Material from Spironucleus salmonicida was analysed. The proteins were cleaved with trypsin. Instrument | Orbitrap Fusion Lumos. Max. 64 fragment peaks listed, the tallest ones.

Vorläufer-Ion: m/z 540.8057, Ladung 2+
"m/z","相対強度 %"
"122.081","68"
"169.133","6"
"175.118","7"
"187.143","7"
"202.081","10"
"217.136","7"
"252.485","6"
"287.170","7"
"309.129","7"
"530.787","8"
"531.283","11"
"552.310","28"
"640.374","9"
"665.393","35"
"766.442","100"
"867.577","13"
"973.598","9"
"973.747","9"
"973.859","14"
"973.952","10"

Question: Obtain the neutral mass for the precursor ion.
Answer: 1079.597 Da. Working: subtract the proton mass 1.00728 from the m/z, then multiply by 2.

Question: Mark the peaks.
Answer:
ion	m/z
y1	175.118
b3	202.081
y4	552.310
y5	665.393
y6	766.442

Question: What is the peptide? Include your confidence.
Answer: SGGITITYLR (99%)

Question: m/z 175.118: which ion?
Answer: mz=175.118; ion=y1; description=the last residue (R), charge 1+